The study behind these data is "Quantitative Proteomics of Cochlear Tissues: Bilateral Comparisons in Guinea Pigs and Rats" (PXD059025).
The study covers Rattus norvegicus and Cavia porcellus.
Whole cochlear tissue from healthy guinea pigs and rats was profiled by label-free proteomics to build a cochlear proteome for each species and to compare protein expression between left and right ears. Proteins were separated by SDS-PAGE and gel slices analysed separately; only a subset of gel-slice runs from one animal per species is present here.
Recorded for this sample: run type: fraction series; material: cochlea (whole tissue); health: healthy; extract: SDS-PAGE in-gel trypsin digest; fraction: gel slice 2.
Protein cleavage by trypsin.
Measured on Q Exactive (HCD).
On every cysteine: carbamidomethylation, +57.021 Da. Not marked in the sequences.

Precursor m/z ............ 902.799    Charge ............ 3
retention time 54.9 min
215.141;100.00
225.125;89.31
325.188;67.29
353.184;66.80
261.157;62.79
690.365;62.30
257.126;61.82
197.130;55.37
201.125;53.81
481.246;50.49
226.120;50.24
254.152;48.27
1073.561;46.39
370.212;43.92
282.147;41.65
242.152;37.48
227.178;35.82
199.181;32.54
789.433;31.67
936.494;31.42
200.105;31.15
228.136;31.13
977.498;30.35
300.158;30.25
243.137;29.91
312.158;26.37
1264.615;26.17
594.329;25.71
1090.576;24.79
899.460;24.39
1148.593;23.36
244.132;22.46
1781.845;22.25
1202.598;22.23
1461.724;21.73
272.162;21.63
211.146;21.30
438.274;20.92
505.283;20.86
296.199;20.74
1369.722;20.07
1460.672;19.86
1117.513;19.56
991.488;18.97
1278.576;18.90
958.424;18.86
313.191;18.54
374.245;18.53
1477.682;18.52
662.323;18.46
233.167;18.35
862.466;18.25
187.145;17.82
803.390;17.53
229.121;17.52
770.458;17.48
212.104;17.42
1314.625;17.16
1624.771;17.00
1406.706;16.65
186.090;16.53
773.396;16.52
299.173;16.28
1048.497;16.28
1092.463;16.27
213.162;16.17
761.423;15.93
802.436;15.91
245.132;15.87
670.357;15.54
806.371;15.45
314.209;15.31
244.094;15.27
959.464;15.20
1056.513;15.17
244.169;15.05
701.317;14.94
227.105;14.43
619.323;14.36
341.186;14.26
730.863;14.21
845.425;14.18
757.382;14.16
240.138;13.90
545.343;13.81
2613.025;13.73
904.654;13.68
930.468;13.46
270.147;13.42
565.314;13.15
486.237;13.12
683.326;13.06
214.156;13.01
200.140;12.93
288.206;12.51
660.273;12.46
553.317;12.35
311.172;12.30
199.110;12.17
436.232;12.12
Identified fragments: 215.141 a2, 225.125 b2-H2O, 242.152 internal LGA, 243.137 b2, 244.132 y2-NH3, 257.126 internal GAQ, 261.157 y2, 272.162 a3, 282.147 b3-H2O, 296.199 internal LLS-H2O, 300.158 b3, 313.191 internal AQL, 314.209 internal LLS, 353.184 b4-H2O, 370.212 internal LGAQ, 374.245 y3, 481.246 b5-H2O, 505.283 y4, 594.329 b6-H2O, 619.323 y5, 690.365 y6, 730.863 y12²⁺, 789.433 y7, 803.390 y13-H2O²⁺, 936.494 y8, 959.464 b17²⁺, 991.488 y17²⁺, 1056.513 y9-NH3, 1073.561 y9, 1202.598 y10, 1314.625 y11-NH3, 1460.672 y12, 1781.845 y15
Sequence: ELGAQLLSLASYEEEHFVANMLNK, probability 99%
PTMs: none | Elemental formula: C120H188N30O39S | Monoisotopic mass: 2705.3371 Da | Intensity explained: 45% | Protein match: C-type mannose receptor 2 (Mrc2, Q4TU93) | Position in protein: 705-728 | Organism: Rattus norvegicus | Measured neutral mass: 2705.375 Da | Stretches of unproven order: E1-L2, A4-L7, S8-L9, A10-Y12, N23-K24